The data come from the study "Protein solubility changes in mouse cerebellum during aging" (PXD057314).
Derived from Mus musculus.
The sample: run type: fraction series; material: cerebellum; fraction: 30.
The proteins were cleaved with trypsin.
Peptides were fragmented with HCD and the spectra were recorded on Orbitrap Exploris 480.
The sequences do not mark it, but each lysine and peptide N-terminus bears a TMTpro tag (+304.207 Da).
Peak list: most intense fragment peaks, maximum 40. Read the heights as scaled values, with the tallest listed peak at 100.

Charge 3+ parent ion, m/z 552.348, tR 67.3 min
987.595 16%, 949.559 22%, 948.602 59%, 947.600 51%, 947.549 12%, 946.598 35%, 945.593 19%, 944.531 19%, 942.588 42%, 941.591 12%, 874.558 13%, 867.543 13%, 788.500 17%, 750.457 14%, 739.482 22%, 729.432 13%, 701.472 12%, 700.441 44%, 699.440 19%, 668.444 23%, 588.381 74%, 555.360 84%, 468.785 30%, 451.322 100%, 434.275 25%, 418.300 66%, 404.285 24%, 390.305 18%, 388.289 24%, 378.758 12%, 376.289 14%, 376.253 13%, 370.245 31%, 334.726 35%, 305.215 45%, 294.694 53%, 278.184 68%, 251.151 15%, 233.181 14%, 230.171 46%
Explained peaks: [(251.151, "internal-HL"), (278.184, "b2++"), (294.694, "y2++"), (305.215, "whole tag"), (334.726, "b3++"), (370.245, "b4++"), (390.305, "a1"), (418.300, "b1"), (434.275, "b5++"), (451.322, "y1"), (468.785, "b6-H2O++"), (555.360, "b2"), (588.381, "y2"), (668.444, "b3"), (701.472, "y3"), (739.482, "b4"), (788.500, "y4"), (867.543, "b5"), (987.595, "y6")]
Likeliest peptide: IHLAQSLHK (99%)
PTMs: only the fixed ones; Share of listed intensity explained: 59%; Cleavages seen: 8 of 8; Protein: Exportin-2 (Cse1l, Q9ERK4); Residues: 926-934; Organism: Mus musculus